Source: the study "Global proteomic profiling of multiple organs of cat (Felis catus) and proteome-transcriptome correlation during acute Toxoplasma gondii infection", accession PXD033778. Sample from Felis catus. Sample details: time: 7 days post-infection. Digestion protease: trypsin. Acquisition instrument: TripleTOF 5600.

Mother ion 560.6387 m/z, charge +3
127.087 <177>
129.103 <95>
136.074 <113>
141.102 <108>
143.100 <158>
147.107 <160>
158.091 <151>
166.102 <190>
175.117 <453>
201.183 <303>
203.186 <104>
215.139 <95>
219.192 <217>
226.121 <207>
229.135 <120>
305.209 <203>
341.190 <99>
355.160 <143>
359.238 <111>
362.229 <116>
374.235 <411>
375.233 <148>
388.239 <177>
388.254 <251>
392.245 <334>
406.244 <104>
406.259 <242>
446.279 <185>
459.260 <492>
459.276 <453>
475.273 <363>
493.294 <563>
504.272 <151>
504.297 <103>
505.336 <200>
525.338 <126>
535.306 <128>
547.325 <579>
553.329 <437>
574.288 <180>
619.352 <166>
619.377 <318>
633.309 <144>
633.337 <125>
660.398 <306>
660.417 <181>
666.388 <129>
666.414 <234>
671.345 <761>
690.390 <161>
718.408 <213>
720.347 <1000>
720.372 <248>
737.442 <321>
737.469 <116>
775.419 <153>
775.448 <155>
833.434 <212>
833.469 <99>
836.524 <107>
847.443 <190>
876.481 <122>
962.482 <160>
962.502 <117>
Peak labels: 158.091 -> y_1-NH3, 175.117 -> y_1, 359.238 -> y_3, 392.245 -> b_1, 446.279 -> y_4, 505.336 -> b_2, 547.325 -> y_5, 619.377 -> b_3, 660.398 -> y_6, 775.419 -> y_7, 876.481 -> y_8
Sequence: [iTRAQ8plex]-SLNANTDITSLAR, 90%
Modifications: an iTRAQ 8-plex tag on the N-terminus; Error: -12.7 ppm; Backbone bonds with an ion: 10 of 12; Source protein: Kinesin associated protein 3 (KIFAP3, A0ABI7WA08); Residues: 76-88; Protein's organism: Felis catus; Residues whose order the peaks leave open: A4-N5, L11-A12